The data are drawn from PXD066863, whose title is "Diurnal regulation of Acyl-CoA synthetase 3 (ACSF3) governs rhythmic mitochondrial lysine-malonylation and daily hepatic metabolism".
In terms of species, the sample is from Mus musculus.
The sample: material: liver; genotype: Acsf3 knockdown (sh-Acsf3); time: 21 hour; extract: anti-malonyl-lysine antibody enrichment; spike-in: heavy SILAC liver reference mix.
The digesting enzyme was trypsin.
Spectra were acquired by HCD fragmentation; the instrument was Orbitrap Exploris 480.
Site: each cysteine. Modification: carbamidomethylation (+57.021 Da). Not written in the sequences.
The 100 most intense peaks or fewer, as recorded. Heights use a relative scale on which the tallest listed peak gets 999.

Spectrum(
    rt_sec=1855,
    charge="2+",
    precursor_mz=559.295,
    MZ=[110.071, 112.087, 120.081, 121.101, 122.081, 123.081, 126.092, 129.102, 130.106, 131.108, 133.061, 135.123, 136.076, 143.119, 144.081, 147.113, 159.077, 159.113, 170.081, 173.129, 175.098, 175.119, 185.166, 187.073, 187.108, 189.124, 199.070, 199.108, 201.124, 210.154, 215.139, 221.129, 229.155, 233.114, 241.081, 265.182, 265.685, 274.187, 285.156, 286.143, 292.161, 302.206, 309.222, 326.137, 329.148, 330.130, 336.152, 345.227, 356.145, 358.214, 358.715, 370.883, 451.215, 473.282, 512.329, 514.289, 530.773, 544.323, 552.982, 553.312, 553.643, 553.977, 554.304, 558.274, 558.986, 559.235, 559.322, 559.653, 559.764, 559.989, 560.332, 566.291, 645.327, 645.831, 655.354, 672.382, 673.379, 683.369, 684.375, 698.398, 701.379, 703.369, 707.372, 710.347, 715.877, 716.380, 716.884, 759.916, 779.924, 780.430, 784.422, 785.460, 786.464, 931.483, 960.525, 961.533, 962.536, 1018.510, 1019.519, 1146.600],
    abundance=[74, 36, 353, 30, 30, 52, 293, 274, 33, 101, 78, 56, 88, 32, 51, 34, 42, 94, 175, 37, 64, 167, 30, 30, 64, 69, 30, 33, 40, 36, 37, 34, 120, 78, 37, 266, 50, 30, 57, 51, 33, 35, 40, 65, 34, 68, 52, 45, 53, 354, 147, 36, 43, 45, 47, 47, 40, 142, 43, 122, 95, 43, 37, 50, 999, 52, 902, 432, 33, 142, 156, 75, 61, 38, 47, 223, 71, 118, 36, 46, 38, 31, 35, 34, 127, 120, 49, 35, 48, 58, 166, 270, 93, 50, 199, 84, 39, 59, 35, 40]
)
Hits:
* VSFTGSTEVGK[+6.0201], 90%
Mods: a heavy SILAC label on K11
Monoisotopic mass: 1116.5758 Da
Matched intensity: 11%
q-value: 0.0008
Source protein: Aldehyde dehydrogenase, cytosolic 1 (Aldh1a7, O35945)
Fragment matches: 120.081 immonium F; 784.422 y(8); 683.369 y(7); 159.113 a(2); 187.108 b(2); 1018.510 y(10); 135.123 y(1)-H2O; 931.483 y(9); 309.222 y(3); 210.154 y(2); 684.375 y(7) M+1; 1019.519 y(10) M+1